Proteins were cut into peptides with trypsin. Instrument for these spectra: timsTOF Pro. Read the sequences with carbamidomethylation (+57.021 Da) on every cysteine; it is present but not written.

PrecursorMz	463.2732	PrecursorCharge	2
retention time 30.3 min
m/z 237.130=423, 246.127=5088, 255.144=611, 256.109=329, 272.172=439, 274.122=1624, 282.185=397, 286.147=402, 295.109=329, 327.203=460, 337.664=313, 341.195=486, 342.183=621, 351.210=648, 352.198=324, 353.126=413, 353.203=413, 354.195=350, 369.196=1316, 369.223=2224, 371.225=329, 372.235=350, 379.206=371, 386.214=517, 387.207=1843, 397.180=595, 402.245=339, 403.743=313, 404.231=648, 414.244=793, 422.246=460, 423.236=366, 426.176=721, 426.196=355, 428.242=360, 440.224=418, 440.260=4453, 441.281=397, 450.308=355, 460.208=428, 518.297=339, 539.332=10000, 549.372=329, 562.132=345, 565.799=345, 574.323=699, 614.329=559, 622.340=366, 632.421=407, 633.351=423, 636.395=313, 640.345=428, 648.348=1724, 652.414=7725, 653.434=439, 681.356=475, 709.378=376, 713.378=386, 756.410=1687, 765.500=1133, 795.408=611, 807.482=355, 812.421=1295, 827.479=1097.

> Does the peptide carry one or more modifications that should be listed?
None to report.

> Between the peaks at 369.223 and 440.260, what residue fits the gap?
Gap: 71.037 | Match: alanine (A) | Residue mass: 71.037

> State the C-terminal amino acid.
That is arginine (R).

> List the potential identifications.
CLIVAPPR
Match probability: 90%

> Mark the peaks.
a2 (246.127), y2-NH3 (255.144), b2-H2O (256.109), y2 (272.172), b2 (274.122), y3-NH3 (352.198), b3-H2O (369.196), y3 (369.223), b3 (387.207), y4-NH3 (423.236), y4 (440.260), y5 (539.332), y6 (652.414), y7 (765.500)

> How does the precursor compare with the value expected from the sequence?
The calculated value is m/z 463.2680, and the resulting error is +11.2 ppm.

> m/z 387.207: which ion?
The identity of the m/z 387.207 peak is b3: the first 3 residues (CLI), charge 1+.

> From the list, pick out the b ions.
b2 and b3.